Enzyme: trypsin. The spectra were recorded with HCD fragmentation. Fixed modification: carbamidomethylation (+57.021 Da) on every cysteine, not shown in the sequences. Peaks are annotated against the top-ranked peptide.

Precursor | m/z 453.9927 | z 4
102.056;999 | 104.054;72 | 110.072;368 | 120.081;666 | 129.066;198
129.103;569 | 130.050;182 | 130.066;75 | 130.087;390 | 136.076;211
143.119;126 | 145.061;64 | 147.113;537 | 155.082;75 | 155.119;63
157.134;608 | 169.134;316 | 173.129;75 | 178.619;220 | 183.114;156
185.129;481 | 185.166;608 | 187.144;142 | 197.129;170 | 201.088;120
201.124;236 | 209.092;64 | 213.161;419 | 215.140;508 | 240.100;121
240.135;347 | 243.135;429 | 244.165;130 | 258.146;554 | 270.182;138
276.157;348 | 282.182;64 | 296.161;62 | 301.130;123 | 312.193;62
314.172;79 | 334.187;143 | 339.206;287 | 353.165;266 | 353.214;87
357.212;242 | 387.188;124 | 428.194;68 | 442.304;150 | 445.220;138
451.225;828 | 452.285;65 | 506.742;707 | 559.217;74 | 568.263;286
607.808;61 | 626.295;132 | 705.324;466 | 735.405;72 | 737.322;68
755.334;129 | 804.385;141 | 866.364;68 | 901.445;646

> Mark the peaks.
147.113 y(1)+ | 276.157 y(2)+ | 568.263 y(4)+ | 705.324 y(5)+ | 353.165 y(5)++ | 804.385 y(6)+ | 901.445 y(7)+ | 451.225 y(7)++ | 607.808 y(10)++ | 213.161 b(2)+ | 270.182 b(3)+ | 357.212 b(4)+ | 129.103 y(1)-H2O+ | 130.087 y(1)-NH3+ | 258.146 y(2)-H2O+ | 387.188 y(3)-H2O+ | 506.742 y(8)-H2O++ | 339.206 b(4)-H2O+ | 452.285 b(5)-H2O+ | 185.166 a(2)+ | 145.061 internal-GS | 157.134 internal-AL-CO | 169.134 internal-PV-CO | 173.129 internal-SL-CO | 183.114 internal-SL-H2O | 185.129 internal-AL | 197.129 internal-PV | 201.088 internal-EA | 201.124 internal-SL | 215.140 internal-LE-CO | 243.135 internal-LE | 296.161 internal-LEA-H2O | 301.130 internal-HY | 314.172 internal-LEA | 334.187 internal-PVH | 559.217 internal-HYEE | 626.295 internal-PVHYE | 755.334 internal-PVHYEE | 102.056 Imm-E | 110.072 Imm-H | 136.076 Imm-Y

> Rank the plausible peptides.
VLGSLEALEPVHYEEK
Confidence: firm

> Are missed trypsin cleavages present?
None.

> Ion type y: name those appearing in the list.
y1, y2, y4, y5, y6, y7 and y10.